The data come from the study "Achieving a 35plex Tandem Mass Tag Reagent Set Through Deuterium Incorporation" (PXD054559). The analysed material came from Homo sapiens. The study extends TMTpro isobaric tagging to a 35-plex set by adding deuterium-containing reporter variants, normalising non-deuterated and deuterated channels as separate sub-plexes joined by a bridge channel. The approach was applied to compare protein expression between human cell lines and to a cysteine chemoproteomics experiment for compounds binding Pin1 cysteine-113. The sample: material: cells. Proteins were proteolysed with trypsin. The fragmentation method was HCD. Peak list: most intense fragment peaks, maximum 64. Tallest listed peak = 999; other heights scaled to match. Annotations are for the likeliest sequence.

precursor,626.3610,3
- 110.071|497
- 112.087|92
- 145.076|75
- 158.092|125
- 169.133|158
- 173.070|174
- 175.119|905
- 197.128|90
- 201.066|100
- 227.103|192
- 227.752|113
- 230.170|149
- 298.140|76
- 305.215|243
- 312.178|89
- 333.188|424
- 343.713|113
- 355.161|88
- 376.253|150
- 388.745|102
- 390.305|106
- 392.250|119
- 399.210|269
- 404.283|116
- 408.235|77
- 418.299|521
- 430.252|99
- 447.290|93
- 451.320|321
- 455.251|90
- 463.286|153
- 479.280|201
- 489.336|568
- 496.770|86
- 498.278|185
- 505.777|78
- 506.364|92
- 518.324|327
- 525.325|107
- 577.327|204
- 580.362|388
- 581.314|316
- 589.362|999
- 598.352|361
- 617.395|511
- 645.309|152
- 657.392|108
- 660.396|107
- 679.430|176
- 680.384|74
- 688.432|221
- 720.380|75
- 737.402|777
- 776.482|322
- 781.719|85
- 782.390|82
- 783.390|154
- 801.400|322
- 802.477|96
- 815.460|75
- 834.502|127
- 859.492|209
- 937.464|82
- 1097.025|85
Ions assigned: {"451.320": "y1 +K(+304.21)", "580.362": "y2 +E", "679.430": "y3 +V", "776.482": "y4 +P", "388.745": "y4²⁺", "680.384": "y11²⁺", "376.253": "b1 +(+304.21)-A", "447.290": "b2 +A", "518.324": "b3 +A", "589.362": "b4 +A", "815.460": "b6 +PE", "298.140": "int(APE)", "355.161": "int(PEAG)", "305.215": "cleaved tag"}
Match: (+304.21)-AAAAPEAGASPVEK(+304.21)
Estimated confidence: 99%
PTMs: a TMTpro tag on the N-terminus and a TMTpro tag on K14
Theoretical neutral mass: 1876.0551 Da
Precursor mass error: +3.2 ppm
Matched intensity: 25%
Backbone bonds with an ion: 9 of 13
Protein match: Myristoylated alanine-rich C-kinase substrate (MARCKS, P29966)
Organism: Homo sapiens
Precursor neutral mass: 1876.061 Da
Peptide ends: one end was not made by the enzyme
Order not fixed by the main ion series: P5-E6, A7-S10